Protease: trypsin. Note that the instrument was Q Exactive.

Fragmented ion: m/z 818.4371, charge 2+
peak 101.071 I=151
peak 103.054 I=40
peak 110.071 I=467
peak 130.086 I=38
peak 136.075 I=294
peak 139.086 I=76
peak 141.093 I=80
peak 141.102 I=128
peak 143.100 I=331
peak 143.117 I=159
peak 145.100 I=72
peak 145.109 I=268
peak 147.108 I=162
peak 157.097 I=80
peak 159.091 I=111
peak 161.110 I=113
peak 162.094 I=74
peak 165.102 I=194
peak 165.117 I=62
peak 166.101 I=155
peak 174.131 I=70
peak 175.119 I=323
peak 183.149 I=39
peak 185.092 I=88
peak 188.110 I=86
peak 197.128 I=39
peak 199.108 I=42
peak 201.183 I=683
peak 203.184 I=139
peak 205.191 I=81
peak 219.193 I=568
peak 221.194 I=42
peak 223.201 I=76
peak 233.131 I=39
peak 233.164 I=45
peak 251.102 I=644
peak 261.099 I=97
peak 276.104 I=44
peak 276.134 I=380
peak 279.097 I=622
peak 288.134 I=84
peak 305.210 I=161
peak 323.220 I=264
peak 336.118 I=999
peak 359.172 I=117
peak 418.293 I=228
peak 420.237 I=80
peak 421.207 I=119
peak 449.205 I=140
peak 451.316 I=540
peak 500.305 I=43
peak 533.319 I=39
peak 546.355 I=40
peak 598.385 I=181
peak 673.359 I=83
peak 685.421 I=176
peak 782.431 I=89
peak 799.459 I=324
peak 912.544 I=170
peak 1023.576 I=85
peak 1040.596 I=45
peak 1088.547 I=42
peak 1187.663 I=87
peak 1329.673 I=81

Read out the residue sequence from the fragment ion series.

The uncharged mass of the precursor at m/z 818.4371 (2+) is 1634.860 Da.

y series read C-terminus first; origin at water plus a proton (19.018):
y1 451.316: +432.298 = K(+304.21)
y2 598.385: +147.069 = F
y3 685.421: +87.036 = S
y4 799.459: +114.038 = N
y5 912.544: +113.085 = L/I
y6 1040.596: +128.052 = Q
y7 1187.663: +147.067 = F
Taking the last y ion from MH+ leaves 448.20 = residues left unassigned

b fragments, read from the N-terminus, starting with one proton (1.007):
b2 279.097: +278.090 = possibly D + Y, or F + M, or M + M(+15.99)
b3 336.118: +57.021 = G
b4 449.205: +113.087 = L/I

Partial sequence: {278.090}GLFQLNSFK(+304.21). Each L may be isoleucine.

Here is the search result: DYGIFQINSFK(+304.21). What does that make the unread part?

DY accounts for the 278.090 gap (calc. 278.090).
Calculated mass 1634.861 Da; observed 1634.860 Da.

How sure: high, 99%
Matched peaks:
* 101.071 = immonium Q
* 136.075 = immonium Y
* 251.102 = a2
* 279.097 = b2
* 305.210 = tag ion
* 336.118 = b3
* 421.207 = a4
* 449.205 = b4
* 451.316 = y1
* 598.385 = y2
* 685.421 = y3
* 782.431 = y4-NH3
* 799.459 = y4
* 912.544 = y5
* 1023.576 = y6-NH3
* 1040.596 = y6
* 1187.663 = y7